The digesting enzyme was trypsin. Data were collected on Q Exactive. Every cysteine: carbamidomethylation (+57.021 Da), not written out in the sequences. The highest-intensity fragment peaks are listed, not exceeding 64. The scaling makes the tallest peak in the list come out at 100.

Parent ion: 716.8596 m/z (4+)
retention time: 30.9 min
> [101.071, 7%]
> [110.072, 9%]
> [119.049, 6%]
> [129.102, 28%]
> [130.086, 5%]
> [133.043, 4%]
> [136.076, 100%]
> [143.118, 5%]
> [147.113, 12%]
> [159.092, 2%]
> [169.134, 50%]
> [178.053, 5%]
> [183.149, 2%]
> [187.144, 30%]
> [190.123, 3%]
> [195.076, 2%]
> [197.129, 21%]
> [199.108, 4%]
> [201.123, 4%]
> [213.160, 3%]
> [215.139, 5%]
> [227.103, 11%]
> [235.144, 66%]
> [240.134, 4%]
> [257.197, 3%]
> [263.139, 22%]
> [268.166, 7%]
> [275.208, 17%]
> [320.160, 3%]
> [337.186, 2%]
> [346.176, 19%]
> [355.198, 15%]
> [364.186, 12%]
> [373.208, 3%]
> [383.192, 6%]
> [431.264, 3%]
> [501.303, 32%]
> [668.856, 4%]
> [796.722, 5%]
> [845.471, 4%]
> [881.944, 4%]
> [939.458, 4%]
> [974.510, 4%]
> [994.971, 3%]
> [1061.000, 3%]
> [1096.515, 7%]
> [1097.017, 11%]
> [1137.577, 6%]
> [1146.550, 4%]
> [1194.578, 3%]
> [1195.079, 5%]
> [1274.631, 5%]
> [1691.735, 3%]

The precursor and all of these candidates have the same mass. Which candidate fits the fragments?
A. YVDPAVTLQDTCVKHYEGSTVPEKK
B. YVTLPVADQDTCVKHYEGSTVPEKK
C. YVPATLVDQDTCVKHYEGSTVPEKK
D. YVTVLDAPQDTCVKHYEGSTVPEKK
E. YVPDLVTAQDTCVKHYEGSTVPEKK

The answer is B, YVTLPVADQDTCVKHYEGSTVPEKK.

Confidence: very high
Interpreted peaks: 147.113: y1, 275.208: y2, 501.303: y4, 845.471: y8, 974.510: y9, 1137.577: y10, 1274.631: y11, 881.944: y15(2+), 939.458: y16(2+), 1061.000: y18(2+), 1096.515: y19(2+), 1194.578: y21(2+), 796.722: y21(3+), 263.139: b2, 364.186: b3, 129.102: y1-H2O, 130.086: y1-NH3, 257.197: y2-H2O, 994.971: y17-NH3(2+), 346.176: b3-H2O, 235.144: a2, 169.134: internal-PV-CO, 187.144: internal-TL-CO, 197.129: internal-PV, 199.108: internal-PE-CO, 201.123: internal-VT, 215.139: internal-TL, 227.103: internal-PE, 268.166: internal-PVA, 337.186: internal-PEK-H2O, 355.198: internal-PEK, 383.192: internal-PVAD, 101.071: Imm-Q, 110.072: Imm-H, 133.043: Imm-C(cam), 136.076: Imm-Y, 1097.017: y19(2+) 13C, 1195.079: y21(2+) 13C